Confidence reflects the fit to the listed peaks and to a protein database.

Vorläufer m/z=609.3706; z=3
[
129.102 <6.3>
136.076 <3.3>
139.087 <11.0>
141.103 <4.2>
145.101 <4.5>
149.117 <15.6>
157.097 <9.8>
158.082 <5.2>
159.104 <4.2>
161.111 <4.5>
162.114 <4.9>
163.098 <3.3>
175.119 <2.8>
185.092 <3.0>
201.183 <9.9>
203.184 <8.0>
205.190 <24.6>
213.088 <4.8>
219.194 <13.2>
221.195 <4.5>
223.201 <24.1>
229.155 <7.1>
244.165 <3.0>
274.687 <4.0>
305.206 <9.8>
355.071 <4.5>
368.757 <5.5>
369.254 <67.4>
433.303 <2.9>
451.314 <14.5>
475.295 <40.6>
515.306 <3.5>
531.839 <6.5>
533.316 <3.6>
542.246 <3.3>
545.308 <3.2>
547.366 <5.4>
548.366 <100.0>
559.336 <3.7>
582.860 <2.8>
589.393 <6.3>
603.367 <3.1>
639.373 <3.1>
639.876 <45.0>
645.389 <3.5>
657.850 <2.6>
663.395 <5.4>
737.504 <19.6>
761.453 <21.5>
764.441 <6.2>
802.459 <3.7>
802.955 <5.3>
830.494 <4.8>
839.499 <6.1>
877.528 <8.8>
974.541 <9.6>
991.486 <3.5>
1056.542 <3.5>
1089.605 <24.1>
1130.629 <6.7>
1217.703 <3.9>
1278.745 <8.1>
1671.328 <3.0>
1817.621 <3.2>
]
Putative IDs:
#1 [+304.2054]-K[+304.2054]PDLTDPK[+304.2054] - 99%
Chemical formula: C61[13C]21H140N19[15N]3O23
Precursor mass error: -9.7 ppm
Intensity explained: 58%
Bonds covered: 6 of 7
Neutral mass: 1825.090 Da
Residues whose order the peaks leave open: P2-D3
Interpreted peaks: int PD-CO (185.092), int PD (213.088), y_2(2+) (274.687), intact tag (305.206), b_1(2+) (369.254), y_1-H2O (433.303), y_1 (451.314), b_3(2+) (475.295), b_4(2+) (531.839), int PDLTD (542.246), y_7(2+) (545.308), y_2 (548.366), parent-H2O(3+) (603.367), b_6(2+) (639.876), y_3-H2O (645.389), y_3 (663.395), b_1 (737.504), y_4 (764.441), y_5 (877.528), y_6-H2O (974.541), y_7 (1089.605), b_6 (1278.745)

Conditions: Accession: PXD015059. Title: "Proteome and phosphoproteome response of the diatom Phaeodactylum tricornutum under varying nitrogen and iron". This one is from Phaeodactylum tricornutum. Conditions of this sample: material: cells; fraction: fraction 2. MS/MS acquired on LTQ Orbitrap Velos.